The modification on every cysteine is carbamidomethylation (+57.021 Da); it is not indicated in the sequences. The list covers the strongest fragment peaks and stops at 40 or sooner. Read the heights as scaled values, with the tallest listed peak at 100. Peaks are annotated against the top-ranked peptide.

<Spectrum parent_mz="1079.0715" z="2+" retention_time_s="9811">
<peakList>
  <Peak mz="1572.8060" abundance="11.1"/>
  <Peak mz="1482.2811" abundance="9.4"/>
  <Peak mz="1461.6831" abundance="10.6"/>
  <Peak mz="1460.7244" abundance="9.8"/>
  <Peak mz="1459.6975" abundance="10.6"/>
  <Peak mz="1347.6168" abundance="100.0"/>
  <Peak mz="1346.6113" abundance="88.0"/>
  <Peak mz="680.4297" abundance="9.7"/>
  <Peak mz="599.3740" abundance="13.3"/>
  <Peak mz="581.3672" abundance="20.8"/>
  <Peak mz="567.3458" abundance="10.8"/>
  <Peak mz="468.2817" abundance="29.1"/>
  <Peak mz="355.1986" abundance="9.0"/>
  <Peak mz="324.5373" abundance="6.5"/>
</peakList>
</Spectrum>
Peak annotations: 1346.6113 y13, 1459.6975 y14, 1572.8060 y15, 567.3458 b6-18, 680.4297 b7-18, 355.1986 int(LPSG), 1347.6168 y13 13C
Candidate: VSIATLLLPSGQSGDESLNQK
Confidence in the match: low
Close rivals: n/a
Precursor neutral mass: 2156.128 Da

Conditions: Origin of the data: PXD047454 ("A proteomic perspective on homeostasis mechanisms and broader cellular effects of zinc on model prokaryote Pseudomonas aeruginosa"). Sample: Pseudomonas aeruginosa PAO1. The sample: material: cells; medium: M9 minimal medium; time: 16 h (mid-log phase). Digestion was done with trypsin. These spectra were measured on Q Exactive.